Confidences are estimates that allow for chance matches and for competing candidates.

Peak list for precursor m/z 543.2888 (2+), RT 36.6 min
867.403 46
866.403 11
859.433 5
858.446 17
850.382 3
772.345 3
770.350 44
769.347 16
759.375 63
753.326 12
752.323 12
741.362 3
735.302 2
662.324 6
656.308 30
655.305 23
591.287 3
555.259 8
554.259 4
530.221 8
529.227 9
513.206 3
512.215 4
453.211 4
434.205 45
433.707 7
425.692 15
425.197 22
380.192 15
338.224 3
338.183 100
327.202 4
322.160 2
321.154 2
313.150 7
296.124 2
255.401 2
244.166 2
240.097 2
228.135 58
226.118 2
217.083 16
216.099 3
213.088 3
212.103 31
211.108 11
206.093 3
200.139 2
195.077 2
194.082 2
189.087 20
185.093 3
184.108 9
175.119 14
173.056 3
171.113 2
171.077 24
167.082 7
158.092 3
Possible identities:
1) VQVPAGSQSGR - 99%
Mods: none | Chemical formula: C44H76N16O16 | Mass error: +0.5 ppm | Explained intensity: 27% | Cleavages seen: 5 of 10 | From protein: Chaperone protein DnaJ (dnaJ, Q5LWJ5) | Species: Ruegeria pomeroyi | Neutral mass: 1084.563 Da | Order not fixed by the main ion series: V1-Q2, G6-G10
Fragment annotation: 175.12 = y1, 591.29 = y6, 662.32 = y7, 759.38 = y8, 380.19 = y8(2+), 858.45 = y9, 228.14 = b2, 327.20 = b3, 158.09 = y1-17, 741.36 = y8-18, 211.11 = b2-17, 200.14 = a2, 216.10 = int(AGS), 226.12 = int(PAG), 313.15 = int(PAGS)
Probably mixed in: TDPNTTDYR, 2+, precursor 541.74. Ions: 217.08 = b2, 338.18 = y2, 453.21 = y3, 529.23 = b5, 554.26 = y4, 655.31 = y5, 769.35 = y6, 866.40 = y7

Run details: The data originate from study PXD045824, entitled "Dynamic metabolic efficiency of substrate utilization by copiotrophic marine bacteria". Species in the dataset: Alteromonas macleodii and Ruegeria pomeroyi DSS-3. The peptides come from proteins digested with trypsin. For these measurements the instrument was Orbitrap Fusion.